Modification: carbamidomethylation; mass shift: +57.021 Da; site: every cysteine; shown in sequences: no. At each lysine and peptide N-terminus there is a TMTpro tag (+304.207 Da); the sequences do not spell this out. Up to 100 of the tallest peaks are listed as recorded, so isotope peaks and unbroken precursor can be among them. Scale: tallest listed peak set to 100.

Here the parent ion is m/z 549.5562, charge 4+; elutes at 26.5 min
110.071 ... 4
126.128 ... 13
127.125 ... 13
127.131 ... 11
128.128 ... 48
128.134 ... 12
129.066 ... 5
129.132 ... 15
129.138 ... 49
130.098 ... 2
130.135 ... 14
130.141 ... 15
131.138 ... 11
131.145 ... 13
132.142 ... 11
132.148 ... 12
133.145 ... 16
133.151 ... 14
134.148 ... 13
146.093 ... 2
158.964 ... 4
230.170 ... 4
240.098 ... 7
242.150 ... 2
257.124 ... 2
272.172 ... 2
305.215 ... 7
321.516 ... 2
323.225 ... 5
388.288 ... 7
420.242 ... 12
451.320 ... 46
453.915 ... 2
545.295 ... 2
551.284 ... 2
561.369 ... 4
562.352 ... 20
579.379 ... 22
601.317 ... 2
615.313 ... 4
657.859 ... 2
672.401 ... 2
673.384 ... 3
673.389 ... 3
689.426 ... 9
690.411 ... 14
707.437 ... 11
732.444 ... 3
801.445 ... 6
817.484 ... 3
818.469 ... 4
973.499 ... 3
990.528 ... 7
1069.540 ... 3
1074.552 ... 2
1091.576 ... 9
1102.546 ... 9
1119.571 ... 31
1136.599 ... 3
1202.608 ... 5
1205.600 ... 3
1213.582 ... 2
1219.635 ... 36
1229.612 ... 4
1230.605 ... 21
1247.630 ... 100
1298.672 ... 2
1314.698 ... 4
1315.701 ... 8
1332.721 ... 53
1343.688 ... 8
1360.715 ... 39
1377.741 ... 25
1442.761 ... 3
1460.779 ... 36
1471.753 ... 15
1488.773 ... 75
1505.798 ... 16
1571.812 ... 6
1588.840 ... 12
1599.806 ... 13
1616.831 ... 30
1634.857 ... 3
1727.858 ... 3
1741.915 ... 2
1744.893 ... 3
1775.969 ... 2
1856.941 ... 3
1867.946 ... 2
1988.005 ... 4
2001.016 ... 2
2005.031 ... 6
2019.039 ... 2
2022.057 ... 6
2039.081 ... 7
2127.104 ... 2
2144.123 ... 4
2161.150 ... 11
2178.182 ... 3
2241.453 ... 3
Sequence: DRREEEQLQQQK, firm, 99%
Modifications: only the fixed ones
Molecular formula: C79[13C]14H157N25[15N]4O31
Calculated monoisotopic mass: 2194.1951 Da
Precursor mass error: +0.3 ppm
Matched intensity: 82%
Order not fixed by the main ion series: none
Fragment matches: reporter at 126.13, reporter at 127.13, reporter at 127.13, reporter at 128.13, reporter at 128.13, reporter at 129.13, reporter at 129.14, reporter at 130.14, reporter at 130.14, reporter at 131.14, reporter at 131.15, reporter at 132.14, reporter at 132.15, reporter at 133.15, reporter at 133.15, reporter at 134.15, internal-QL at 242.15, internal-QQ at 257.12, cleaved tag at 305.22, b1+ at 420.24, y1+ at 451.32, p-NH3++++ at 545.30, b6-H2O++ at 551.28, y2-H2O+ at 561.37, y2-NH3+ at 562.35, y2+ at 579.38, b7-H2O++ at 615.31, y3-H2O+ at 689.43, y3-NH3+ at 690.41, y3+ at 707.44, b3+ at 732.44, y4-H2O+ at 817.48, y4-NH3+ at 818.47, b5-NH3+ at 973.50, b5+ at 990.53, a6+ at 1091.58, b6-NH3+ at 1102.55, b6+ at 1119.57, a7+ at 1219.64, b7-H2O+ at 1229.61, b7-NH3+ at 1230.61, b7+ at 1247.63, a8+ at 1332.72, b8-NH3+ at 1343.69, b8+ at 1360.72, a9+ at 1460.78, b9-NH3+ at 1471.75, b9+ at 1488.77, a10+ at 1588.84, b10-NH3+ at 1599.81, b10+ at 1616.83, b11-NH3+ at 1727.86, b11+ at 1744.89, y11+ at 1775.97

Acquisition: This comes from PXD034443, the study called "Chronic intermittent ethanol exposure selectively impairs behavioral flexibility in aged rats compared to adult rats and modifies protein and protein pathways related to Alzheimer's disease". The specimen is from Rattus norvegicus. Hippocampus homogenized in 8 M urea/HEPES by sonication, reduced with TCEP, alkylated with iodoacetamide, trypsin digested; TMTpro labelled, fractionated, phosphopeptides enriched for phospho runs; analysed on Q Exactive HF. The sample: material: hippocampus; time: young adult (8 weeks old at start); tmt mix: ethanol gavage and water gavage rats; fraction: 14. Digestion was done with trypsin. The instrument in this experiment was Q Exactive HF.